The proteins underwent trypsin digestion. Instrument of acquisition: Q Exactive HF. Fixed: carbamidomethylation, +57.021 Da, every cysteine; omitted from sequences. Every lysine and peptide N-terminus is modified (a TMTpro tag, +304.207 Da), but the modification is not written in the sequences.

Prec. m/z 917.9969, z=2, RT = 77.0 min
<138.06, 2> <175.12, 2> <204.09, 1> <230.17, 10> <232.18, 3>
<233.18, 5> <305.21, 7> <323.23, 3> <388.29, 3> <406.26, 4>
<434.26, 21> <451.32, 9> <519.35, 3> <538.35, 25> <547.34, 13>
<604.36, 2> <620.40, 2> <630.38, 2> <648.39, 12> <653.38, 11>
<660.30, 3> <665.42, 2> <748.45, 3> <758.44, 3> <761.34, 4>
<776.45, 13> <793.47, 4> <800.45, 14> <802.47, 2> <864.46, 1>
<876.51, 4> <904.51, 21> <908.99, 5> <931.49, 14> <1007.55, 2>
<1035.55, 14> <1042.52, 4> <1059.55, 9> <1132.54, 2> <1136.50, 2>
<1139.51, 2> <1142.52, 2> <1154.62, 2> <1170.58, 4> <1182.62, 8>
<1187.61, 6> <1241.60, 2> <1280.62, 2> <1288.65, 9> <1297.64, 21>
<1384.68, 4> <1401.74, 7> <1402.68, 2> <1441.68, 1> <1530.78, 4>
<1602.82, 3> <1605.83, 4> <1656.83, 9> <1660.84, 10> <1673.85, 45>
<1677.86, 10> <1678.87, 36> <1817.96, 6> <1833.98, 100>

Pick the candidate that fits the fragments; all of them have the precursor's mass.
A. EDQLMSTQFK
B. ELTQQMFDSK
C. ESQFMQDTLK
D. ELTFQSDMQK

B. Matched b and y ions: 4 for A, 18 for B, 4 for C and 8 for D.

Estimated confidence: secure
Explained peaks:
451.32	y(1)
538.35	y(2)
653.38	y(3)
800.45	y(4)
931.49	y(5)
1059.55	y(6)
1187.61	y(7)
1288.65	y(8)
1401.74	y(9)
434.26	b(1)
547.34	b(2)
648.39	b(3)
776.45	b(4)
904.51	b(5)
1035.55	b(6)
1182.62	b(7)
1297.64	b(8)
1384.68	b(9)
1042.52	y(6)-17
1170.58	y(7)-17
630.38	b(3)-18
758.44	b(4)-18
1280.62	b(8)-17
406.26	a(1)
519.35	a(2)
620.40	a(3)
748.45	a(4)
876.51	a(5)
1007.55	a(6)
1154.62	a(7)
908.99	p-18^2+
305.21	intact tag